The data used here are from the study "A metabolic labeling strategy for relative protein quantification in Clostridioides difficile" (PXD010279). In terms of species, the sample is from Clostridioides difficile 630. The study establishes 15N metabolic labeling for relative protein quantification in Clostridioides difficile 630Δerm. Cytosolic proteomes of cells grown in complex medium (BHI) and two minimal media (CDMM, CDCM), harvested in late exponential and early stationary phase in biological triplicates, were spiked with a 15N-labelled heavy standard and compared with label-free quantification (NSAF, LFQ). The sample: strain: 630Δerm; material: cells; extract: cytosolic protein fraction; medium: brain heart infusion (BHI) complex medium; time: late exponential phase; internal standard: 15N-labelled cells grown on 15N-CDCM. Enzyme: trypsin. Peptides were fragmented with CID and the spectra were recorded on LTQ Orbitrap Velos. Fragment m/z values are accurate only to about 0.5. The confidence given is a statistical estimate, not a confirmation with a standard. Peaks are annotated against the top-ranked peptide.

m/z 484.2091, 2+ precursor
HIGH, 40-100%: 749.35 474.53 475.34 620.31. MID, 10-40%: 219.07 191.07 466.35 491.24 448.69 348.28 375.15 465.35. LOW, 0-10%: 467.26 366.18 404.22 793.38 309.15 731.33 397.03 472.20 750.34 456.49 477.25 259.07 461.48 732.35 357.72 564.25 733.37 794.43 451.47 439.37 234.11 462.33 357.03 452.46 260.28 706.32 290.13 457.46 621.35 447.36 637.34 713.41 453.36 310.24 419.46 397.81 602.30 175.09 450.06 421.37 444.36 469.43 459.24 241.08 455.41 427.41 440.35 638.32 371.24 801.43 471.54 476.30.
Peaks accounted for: 175.09 -> y1, 191.07 -> a2, 219.07 -> b2, 290.13 -> y2, 348.28 -> b3, 366.18 -> y6-H2O²⁺, 375.15 -> y6²⁺, 404.22 -> y3, 448.69 -> y7²⁺, 459.24 -> b4-H2O, 477.25 -> b4, 491.24 -> y4, 564.25 -> b5, 602.30 -> y5-H2O, 620.31 -> y5, 621.35 -> y5 M+1, 731.33 -> y6-H2O, 749.35 -> y6, 750.34 -> y6 M+1, 793.38 -> b7, 794.43 -> b7 M+1
Suggested sequence: AFEESNDR
Assignment confidence: very strong
Modified residues: none | Calculated monoisotopic mass: 966.4043 Da | Share of listed intensity explained: 54% | Backbone bonds with an ion: 7 of 7 | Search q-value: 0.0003 | Source protein: Phosphoglucomutase (pgmA, Q183L5) | Protein positions: 393-400 | Observed mass: 966.404 Da